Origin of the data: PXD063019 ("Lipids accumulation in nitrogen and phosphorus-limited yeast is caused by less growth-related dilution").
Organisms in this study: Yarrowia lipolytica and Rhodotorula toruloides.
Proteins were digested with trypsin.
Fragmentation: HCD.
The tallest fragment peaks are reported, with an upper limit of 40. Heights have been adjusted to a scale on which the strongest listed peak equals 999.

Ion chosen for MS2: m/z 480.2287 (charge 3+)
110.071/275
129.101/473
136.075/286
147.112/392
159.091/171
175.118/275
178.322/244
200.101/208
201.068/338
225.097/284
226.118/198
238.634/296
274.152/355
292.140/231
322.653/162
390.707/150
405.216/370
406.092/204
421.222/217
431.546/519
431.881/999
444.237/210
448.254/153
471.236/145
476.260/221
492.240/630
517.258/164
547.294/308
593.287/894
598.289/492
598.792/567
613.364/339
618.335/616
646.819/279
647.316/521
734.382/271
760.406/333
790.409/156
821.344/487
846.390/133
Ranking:
- PGHIAAAC[+125.0477]TSTER	very high
Elemental formula: C59H95N19O21S
Calculated monoisotopic mass: 1437.6671 Da
Precursor mass error: -1.9 ppm
Backbone bonds with an ion: 7 of 12
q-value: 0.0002
Observed mass: 1437.664 Da
Fragment ions:
110.071/275 = Imm-H
129.101/473 = n/a
136.075/286 = n/a
147.112/392 = n/a
159.091/171 = n/a
175.118/275 = y1
178.322/244 = n/a
200.101/208 = n/a
201.068/338 = n/a
225.097/284 = n/a
226.118/198 = n/a
238.634/296 = b5²⁺
274.152/355 = b6²⁺
292.140/231 = b3
322.653/162 = n/a
390.707/150 = n/a
405.216/370 = n/a
406.092/204 = n/a
421.222/217 = n/a
431.546/519 = n/a
431.881/999 = n/a
444.237/210 = n/a
448.254/153 = n/a
471.236/145 = n/a
476.260/221 = b5
492.240/630 = y4
517.258/164 = n/a
547.294/308 = b6
593.287/894 = y5
598.289/492 = n/a
598.792/567 = n/a
613.364/339 = n/a
618.335/616 = b7
646.819/279 = n/a
647.316/521 = n/a
734.382/271 = n/a
760.406/333 = n/a
790.409/156 = n/a
821.344/487 = y6
846.390/133 = b8